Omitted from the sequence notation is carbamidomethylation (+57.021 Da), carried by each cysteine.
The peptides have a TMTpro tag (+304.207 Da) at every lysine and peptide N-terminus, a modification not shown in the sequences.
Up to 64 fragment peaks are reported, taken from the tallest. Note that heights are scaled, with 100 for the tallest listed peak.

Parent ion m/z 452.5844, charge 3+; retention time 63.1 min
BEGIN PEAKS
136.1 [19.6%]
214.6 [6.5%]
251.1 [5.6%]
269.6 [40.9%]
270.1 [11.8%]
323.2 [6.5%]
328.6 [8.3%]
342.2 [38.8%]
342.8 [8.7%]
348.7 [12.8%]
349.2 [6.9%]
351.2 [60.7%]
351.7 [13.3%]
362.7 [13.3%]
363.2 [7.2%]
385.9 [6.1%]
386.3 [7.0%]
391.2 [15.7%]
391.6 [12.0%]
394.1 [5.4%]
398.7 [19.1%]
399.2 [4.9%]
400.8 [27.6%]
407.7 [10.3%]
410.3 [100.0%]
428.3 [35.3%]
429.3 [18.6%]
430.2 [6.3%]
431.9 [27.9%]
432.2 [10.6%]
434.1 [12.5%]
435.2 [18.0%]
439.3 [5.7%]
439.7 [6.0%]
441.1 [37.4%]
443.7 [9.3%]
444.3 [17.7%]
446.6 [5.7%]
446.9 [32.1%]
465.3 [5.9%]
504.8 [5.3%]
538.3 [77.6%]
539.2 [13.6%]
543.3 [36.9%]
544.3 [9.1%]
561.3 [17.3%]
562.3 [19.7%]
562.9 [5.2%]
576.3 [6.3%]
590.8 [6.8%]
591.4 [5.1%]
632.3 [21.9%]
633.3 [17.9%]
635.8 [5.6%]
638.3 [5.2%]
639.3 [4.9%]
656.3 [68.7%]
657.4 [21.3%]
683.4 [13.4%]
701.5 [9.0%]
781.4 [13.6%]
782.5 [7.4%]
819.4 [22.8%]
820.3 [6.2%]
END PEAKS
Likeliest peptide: AQGYGFPGVR
Match confidence: near certain
Chemical formula: C56[13C]7H95N15[15N]2O16
Calculated mass: 1354.7318 Da
Explained intensity: 30%
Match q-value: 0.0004
Taxon: Streptomyces formicae
Residues the ladder does not order: A1-G3, P7-V9
Peaks accounted for:
y4-H2O 410.3
b3-H2O 543.3
y4 428.3
prec-H2O^3+ 446.9
y6 632.3
imm Y 136.1
y7^2+ 398.7
b3 561.3
b5^2+ 391.2
b5 781.4
b3-H2O 13C 544.3
b5 13C 782.5
y4^2+ 214.6
b9^2+ 591.4

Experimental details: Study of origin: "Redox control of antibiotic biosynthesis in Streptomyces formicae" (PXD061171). The biological material was derived from Streptomyces formicae. Experimental condition: material: whole-cell biomass; medium: SFM agar; time: 5 days growth. Proteins were proteolysed with trypsin. Precursors were fragmented using CID; instrument: Orbitrap Eclipse. Fragment tolerance: 0.5 m/z.